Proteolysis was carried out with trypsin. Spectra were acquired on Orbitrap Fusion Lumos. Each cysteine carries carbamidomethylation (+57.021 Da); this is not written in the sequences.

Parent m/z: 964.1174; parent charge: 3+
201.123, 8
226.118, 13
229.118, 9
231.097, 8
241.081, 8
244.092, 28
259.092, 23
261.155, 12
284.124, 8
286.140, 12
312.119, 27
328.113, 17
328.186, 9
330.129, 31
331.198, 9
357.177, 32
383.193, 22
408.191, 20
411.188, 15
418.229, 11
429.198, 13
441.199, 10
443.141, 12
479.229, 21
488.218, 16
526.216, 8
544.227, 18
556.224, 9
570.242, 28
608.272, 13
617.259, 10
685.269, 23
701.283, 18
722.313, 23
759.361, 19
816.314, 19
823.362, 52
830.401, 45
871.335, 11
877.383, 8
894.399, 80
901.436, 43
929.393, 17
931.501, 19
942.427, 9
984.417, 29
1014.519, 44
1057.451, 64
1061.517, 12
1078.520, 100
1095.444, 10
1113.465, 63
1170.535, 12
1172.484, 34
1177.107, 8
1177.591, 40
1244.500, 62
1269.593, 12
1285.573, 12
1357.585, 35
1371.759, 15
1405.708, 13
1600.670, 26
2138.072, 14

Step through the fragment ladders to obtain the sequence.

The precursor at m/z 964.1174, charge 3+, has a neutral mass of 2889.330 Da.

For the y series, read from the C-terminus and start from water plus a proton (19.018):
y2 261.155: +242.137 = possibly E + L/I, or K + N (order not shown)
y3 408.191: +147.036 = M(+15.99)
y4 479.229: +71.038 = A
y5 608.272: +129.043 = E
y6 722.313: +114.041 = N
y7 823.362: +101.049 = T
y8 894.399: +71.037 = A
y10 1078.520: +184.121 = possibly A + L/I (order not shown)
y11 1177.591: +99.071 = V
y13 1405.708: +228.117 = possibly D + L/I, or E + V (order not shown)
Subtract the last y ion from the whole peptide (MH+): 1484.63 = residues not identified by this step

b-ion ladder, read starting at the N-terminus, from a single proton (1.007):
b2 259.092: +258.085 = perhaps E + E
b3 330.129: +71.037 = A
b4 429.198: +99.069 = V
b5 544.227: +115.029 = D
b? 871.335: +327.108 = residues not identified by this step
b? 984.417: +113.082 = L/I
b? 1113.465: +129.048 = E
b? 1244.500: +131.035 = M
b? 1357.585: +113.085 = L/I
b? 1600.670: +243.085 = possibly D + Q, or E + N, or G + W (order not shown)

Across the two ladders, b 1357.585 to the complement of y 1405.708: 128.05 = Q
Across the two ladders, b 1600.670 to the complement of y 1405.708: 115.03 = D
Across the two ladders, b 1600.670 to the complement of y 1177.591: 113.08 = L/I

Result: <258.085>AVD<327.108>LEMLQDLV<184.121>ATNEAM[+15.9949]<242.137>, incomplete where a mass is shown. Each L may be isoleucine.

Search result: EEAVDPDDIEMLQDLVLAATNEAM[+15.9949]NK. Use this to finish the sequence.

- EE: calculated 258.085, observed 258.085
- PDD: calculated 327.107, observed 327.108
- LA: calculated 184.121, observed 184.121
- NK: calculated 242.138, observed 242.137
Total: 2889.326 Da calculated, 2889.330 Da from the precursor.

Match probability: 99%
Peaks accounted for: 201.123 -> internal DI-CO, 229.118 -> internal DI, 231.097 -> a_2, 241.081 -> b_2-H2O, 244.092 -> internal QD, 259.092 -> b_2, 261.155 -> y_2, 286.140 -> internal AVD, 312.119 -> b_3-H2O, 328.113 -> internal DPD, 328.186 -> internal DLV, 330.129 -> b_3, 357.177 -> internal LQD, 383.193 -> internal AVDP, 408.191 -> y_3, 411.188 -> b_4-H2O, 429.198 -> b_4, 441.199 -> internal PDDI, 443.141 -> internal DPDD, 479.229 -> y_4, 488.218 -> internal MLQD, 526.216 -> b_5-H2O, 544.227 -> b_5, 570.242 -> internal PDDIE, 608.272 -> y_5, 701.283 -> internal PDDIEM, 722.313 -> y_6, 759.361 -> y_7-CH4SO, 823.362 -> y_7, 830.401 -> y_8-CH4SO, 871.335 -> b_8, 894.399 -> y_8, 901.436 -> y_9-CH4SO, 984.417 -> b_9, 1014.519 -> y_10-CH4SO, 1078.520 -> y_10, 1095.444 -> b_10-H2O, 1113.465 -> b_10, 1177.591 -> y_11, 1244.500 -> b_11, 1357.585 -> b_12, 1405.708 -> y_13, 1600.670 -> b_14